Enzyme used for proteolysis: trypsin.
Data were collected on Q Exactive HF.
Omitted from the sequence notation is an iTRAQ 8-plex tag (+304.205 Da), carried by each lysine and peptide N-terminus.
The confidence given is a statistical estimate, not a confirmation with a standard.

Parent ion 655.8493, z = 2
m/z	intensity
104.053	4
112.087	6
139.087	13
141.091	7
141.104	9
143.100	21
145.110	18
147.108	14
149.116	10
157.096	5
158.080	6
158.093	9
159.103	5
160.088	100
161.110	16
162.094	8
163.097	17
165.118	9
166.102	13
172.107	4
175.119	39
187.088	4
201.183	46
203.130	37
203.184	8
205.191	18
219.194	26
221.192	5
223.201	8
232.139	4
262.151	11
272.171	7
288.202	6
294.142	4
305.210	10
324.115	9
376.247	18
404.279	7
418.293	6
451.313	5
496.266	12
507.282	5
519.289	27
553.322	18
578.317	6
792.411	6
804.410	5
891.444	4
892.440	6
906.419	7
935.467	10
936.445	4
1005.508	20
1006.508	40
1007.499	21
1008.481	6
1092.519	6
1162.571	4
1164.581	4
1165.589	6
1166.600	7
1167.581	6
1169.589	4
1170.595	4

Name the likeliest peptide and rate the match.
AMAVDVSTGR, 90%

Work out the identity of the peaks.
y1 = 175.119, y2 = 232.139, y5 = 519.289, y8 = 804.410, y9 = 935.467, b1 = 376.247, b2 = 507.282, b3 = 578.317, b5 = 792.411, y1-NH3 = 158.093, M immonium = 104.053, R-NH3 immonium = 112.087, tag ion = 305.210

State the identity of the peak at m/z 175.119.
The peak at m/z 175.119 is the ion y1, which here means the last residue (R), charge 1+.

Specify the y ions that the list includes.
y1, y2, y5, y8 and y9.

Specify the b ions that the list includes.
b1, b2, b3 and b5.

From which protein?
Heat shock 70 kDa protein 12A (A0A3Q1GLU8), residues 651 to 660; the same sequence is also encoded elsewhere (other genes: 1).